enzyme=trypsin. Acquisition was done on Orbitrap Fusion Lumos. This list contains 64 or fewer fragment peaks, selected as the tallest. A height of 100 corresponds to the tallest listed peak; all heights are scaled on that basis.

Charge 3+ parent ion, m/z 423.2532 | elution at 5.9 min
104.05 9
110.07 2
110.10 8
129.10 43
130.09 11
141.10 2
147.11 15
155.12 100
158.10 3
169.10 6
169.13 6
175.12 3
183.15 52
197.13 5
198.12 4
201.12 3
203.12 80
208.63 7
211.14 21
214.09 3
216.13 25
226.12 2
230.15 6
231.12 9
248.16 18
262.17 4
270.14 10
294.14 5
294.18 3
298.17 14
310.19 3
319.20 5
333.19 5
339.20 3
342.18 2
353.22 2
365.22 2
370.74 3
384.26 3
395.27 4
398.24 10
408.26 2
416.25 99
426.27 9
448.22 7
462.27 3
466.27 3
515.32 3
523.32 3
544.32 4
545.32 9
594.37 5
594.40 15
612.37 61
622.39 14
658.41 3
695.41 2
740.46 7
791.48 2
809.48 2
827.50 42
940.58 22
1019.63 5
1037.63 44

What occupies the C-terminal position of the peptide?
K = lysine.

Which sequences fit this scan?
VMPLSKPVPATK
Reliability: 99%
Could also be: none found

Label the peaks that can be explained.
ion	m/z
imm. M	104.05
y1-H2O	129.10
y1-NH3	130.09
int PA-CO	141.10
y1	147.11
int PA	169.10
int PV-CO	169.13
int PL-CO	183.15
int PV	197.13
int SK-H2O	198.12
int LS	201.12
a2	203.12
y4^2	208.63
int PL	211.14
int SK	216.13
y2-H2O	230.15
b2	231.12
y2	248.16
int PAT	270.14
int PVP	294.18
y6-NH3^2	298.17
y3	319.20
int MPL	342.18
int PVPA	365.22
y7^2	370.74
y4-H2O	398.24
y4	416.25
int PLSK	426.27
int PVPAT	466.27
y5	515.32
int PLSKP	523.32
y6	612.37
int PLSKPV	622.39
y7	740.46
y8-H2O	809.48
y8	827.50
y9	940.58
y10-H2O	1019.63
y10	1037.63

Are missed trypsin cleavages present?
None present.

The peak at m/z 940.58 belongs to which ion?
The signal at m/z 940.58 is annotated y9: the last 9 residues (LSKPVPATK), charge 1+.